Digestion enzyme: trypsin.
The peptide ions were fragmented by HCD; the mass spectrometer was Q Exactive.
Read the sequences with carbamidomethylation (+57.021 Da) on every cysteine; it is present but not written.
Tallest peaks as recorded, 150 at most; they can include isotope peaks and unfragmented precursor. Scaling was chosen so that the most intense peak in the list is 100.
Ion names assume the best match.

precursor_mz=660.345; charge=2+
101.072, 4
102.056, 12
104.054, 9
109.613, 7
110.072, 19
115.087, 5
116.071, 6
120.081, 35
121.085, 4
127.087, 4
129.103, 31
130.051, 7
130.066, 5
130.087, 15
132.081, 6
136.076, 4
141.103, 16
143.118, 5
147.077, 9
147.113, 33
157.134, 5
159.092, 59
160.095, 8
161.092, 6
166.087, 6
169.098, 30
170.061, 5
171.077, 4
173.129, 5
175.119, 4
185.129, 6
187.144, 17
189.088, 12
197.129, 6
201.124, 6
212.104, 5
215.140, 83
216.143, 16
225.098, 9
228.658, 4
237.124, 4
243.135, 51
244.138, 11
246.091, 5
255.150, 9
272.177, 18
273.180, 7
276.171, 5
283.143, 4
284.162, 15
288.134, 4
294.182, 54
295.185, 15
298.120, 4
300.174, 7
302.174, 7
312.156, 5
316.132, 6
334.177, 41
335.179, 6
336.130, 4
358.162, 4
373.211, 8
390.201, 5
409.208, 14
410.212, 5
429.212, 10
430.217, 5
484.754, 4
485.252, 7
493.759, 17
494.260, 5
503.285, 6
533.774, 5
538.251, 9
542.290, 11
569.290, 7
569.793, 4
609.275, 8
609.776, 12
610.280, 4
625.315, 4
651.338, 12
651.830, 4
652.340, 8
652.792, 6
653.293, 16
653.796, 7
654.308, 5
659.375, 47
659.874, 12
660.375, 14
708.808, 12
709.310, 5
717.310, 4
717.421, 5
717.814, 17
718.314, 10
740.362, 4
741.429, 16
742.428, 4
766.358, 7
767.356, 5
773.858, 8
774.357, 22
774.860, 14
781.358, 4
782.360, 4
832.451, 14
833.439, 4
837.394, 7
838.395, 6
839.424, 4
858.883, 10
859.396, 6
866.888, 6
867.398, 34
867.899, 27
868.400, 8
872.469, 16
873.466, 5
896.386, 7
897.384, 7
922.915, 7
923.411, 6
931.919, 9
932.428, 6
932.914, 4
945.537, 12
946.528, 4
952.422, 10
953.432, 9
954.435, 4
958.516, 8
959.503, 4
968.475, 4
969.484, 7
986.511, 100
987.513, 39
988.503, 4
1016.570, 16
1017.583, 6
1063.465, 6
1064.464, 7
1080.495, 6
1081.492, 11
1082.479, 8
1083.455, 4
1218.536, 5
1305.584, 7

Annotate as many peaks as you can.
| m/z | ion |
|---|---|
| 166.087 | y1 |
| 237.124 | y2 |
| 334.177 | y3 |
| 185.129 | b2 |
| 741.429 | b7 |
| 872.469 | b8 |
| 986.511 | b9 |
| 493.759 | b9²⁺ |
| 542.290 | b10²⁺ |
| 969.484 | b9-NH3 |
| 484.754 | b9-H2O²⁺ |
| 485.252 | b9-NH3²⁺ |
| 533.774 | b10-NH3²⁺ |
| 569.290 | b11-NH3²⁺ |
| 157.134 | a2 |
| 958.516 | a9 |
| 651.338 | parent-H2O²⁺ |
| 651.830 | parent-NH3²⁺ |
| 283.143 | int(NPA) |
| 102.056 | immonium E |
| 104.054 | immonium M |
| 120.081 | immonium F |
| 121.085 | immonium F 13C |
| 335.179 | y3 13C |
| 494.260 | b9²⁺ 13C |
| 569.793 | b11-NH3²⁺ 13C |
| 742.428 | b7 13C |
| 873.466 | b8 13C |
| 987.513 | b9 13C |

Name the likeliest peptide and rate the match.
ALRLTGEMNPAF
Estimated confidence: near certain, 99%
Another precursor seems to contribute: IEWLESHQDADIEDFK (3+, m/z 658.97): y1 147.113, b2 243.135, y2 294.182, y3 409.208, b3 429.212, y4 538.251, y9 1080.495